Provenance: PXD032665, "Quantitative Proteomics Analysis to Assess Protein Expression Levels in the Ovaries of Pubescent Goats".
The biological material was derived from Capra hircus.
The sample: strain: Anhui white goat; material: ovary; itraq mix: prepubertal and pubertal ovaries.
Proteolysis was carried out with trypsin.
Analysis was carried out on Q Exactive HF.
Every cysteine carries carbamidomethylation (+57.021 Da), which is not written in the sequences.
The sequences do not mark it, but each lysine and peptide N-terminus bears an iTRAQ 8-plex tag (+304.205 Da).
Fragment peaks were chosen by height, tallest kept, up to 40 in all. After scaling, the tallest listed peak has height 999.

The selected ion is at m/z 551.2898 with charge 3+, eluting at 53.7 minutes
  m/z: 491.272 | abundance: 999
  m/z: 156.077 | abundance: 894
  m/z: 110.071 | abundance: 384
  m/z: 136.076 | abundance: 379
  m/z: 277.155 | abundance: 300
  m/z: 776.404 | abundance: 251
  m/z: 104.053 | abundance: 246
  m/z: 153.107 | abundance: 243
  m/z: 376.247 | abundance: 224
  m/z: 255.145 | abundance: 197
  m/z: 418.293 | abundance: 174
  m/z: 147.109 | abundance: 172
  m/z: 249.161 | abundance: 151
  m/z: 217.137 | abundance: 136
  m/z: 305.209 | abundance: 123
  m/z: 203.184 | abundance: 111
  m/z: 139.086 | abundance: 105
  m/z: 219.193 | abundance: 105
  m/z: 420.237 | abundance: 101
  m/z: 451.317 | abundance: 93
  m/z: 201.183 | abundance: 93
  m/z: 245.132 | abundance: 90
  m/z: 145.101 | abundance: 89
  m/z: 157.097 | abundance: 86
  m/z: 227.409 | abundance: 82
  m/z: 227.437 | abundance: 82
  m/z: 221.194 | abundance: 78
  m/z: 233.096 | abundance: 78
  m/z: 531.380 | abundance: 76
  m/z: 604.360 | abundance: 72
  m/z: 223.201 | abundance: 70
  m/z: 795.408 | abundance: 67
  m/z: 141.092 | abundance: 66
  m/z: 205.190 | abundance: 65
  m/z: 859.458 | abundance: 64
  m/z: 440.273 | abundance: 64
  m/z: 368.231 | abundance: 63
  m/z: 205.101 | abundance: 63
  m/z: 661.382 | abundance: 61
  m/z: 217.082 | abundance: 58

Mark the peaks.
156.077 (y1 +H); 255.145 (y2 +V); 368.231 (y3 +L); 376.247 (b1 +A); 491.272 (b2 +D); 604.360 (b3 +I); 661.382 (b4 +G); 776.404 (b5 +D); 859.458 (b6-H2O); 205.101 (internal TM-CO); 217.082 (internal DT); 217.137 (internal MI-CO); 233.096 (internal TM); 245.132 (internal MI); 249.161 (internal IY-CO); 277.155 (internal IY); 104.053 (M immonium); 110.071 (H immonium); 136.076 (Y immonium)

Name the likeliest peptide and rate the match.
1. ADIGDTMIYLVH (prob. 99%)

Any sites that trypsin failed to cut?
Count: 0.